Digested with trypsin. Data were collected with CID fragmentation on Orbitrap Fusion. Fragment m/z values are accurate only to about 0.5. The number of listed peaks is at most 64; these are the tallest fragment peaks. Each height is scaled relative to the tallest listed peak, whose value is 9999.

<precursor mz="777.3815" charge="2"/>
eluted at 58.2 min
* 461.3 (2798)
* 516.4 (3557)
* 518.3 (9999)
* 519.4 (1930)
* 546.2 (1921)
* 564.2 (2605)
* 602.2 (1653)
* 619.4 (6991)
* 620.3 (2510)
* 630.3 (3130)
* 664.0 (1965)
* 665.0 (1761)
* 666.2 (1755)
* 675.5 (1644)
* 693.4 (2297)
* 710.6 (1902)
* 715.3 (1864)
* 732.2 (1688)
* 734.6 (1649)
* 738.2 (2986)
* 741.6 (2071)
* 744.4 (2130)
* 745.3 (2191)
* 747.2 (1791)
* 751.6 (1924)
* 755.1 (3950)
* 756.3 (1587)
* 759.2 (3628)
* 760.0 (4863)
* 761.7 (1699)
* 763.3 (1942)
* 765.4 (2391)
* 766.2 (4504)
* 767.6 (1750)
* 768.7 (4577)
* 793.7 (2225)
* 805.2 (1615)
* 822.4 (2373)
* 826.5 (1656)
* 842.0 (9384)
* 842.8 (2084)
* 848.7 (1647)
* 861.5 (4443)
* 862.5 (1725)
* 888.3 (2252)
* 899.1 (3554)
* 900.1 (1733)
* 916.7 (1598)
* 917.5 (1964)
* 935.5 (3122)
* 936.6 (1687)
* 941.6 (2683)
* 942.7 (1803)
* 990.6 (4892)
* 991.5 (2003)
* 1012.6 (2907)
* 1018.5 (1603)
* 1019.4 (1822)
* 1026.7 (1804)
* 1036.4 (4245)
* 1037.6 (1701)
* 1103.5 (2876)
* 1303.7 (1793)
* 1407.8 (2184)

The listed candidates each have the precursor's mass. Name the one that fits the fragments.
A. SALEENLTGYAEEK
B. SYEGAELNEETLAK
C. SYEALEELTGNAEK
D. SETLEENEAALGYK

Candidate C. Matched b and y ion counts: 1 for A, 3 for B, 14 for C and 2 for D.

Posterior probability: 99%
Peak identities:
461.3,y(4)
518.3,y(5)
619.4,y(6)
861.5,y(8)
990.6,y(9)
1103.5,y(10)
1303.7,y(12)
564.2,b(5)
693.4,b(6)
822.4,b(7)
935.5,b(8)
1036.4,b(9)
1407.8,b(13)
917.5,b(8)-H2O
1018.5,b(9)-H2O
768.7,precursor-H2O++
519.4,y(5) 13C
620.3,y(6) 13C
862.5,y(8) 13C
936.6,b(8) 13C
991.5,y(9) 13C
1037.6,b(9) 13C